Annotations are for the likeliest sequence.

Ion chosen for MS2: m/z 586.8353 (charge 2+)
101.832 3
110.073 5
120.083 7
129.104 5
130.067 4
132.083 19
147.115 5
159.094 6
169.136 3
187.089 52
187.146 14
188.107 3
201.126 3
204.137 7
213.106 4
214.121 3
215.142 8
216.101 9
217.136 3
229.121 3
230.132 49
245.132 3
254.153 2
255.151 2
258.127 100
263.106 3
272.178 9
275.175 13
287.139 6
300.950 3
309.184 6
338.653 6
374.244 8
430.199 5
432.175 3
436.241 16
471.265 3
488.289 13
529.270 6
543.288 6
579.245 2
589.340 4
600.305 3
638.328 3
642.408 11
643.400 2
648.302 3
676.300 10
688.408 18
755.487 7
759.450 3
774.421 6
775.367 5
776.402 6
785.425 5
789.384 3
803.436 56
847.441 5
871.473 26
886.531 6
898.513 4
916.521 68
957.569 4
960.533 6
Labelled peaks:
642.408,y6
216.101,b2
272.178,y2
755.487,y7
886.531,y8
287.139,b3
957.569,y9
188.107,a2
255.151,y2-NH3
Possible sequences:
1) NTAMIGTIVPR, 90%
Modified residues: none; Theoretical neutral mass: 1171.6383 Da; Error: +15.1 ppm; Explained intensity: 8%; Bonds covered: 5 of 10; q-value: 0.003; Taxon: Carnobacterium maltaromaticum; Stretches of unproven order: N1-T2, G6-V9, P10-R11
Likely also present: AWIDTVNVAGK (2+, m/z 587.33): y1 147.115, y2 204.137, b2 258.127, y3 275.175, y4 374.244, y5 488.289, y7 688.408, y8 803.436, y9 916.521

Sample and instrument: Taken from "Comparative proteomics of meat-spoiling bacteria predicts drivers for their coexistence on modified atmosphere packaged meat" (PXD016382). Sample conditions: material: bacterial cells; medium: meat simulation medium; time: exponential growth phase. The sample was digested using trypsin. Fragment spectra were generated by HCD and measured on Q Exactive HF-X.